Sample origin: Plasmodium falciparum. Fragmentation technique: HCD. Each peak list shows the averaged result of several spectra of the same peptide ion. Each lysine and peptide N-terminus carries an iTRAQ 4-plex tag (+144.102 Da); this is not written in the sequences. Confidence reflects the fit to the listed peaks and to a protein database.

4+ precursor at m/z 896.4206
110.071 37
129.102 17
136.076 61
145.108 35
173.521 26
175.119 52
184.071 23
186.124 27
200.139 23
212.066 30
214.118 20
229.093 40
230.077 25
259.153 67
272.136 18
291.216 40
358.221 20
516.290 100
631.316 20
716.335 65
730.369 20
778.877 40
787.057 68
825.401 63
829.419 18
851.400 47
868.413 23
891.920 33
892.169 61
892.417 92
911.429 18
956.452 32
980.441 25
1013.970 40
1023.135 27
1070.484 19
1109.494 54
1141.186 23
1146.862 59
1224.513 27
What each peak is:
175.119: y(1)+
516.290: y(4)+
631.316: y(5)+
851.400: y(7)+
980.441: y(8)+
1109.494: y(9)+
1224.513: y(10)+
1013.970: y(16)++
956.452: y(23)+++
259.153: b(1)+
358.221: b(2)+
716.335: b(5)+
829.419: b(6)+
778.877: b(12)++
787.057: b(18)+++
825.401: b(19)+++
868.413: b(20)+++
911.429: b(21)+++
1023.135: b(24)+++
272.136: y(2)-NH3+
891.920: parent-H2O++++
892.169: parent-NH3++++
229.093: int. NN
230.077: int. ND
136.076: imm(Y)
145.108: tag ion
892.417: parent-NH3++++ iso1
Possible identities:
1. NVENDLLNNDRDGLKNMDDEEGYDNINR (prob. 0.90)
Mods: only the fixed ones; Molecular formula: C140[13C]6H232N44[15N]2O57S; Calculated mass: 3581.6532 Da; Matched intensity: 76%; Bonds covered: 12 of 27; Residues whose order the peaks leave open: E3-D5, L7-D12, G13-D18, G22-Y23, N25-N27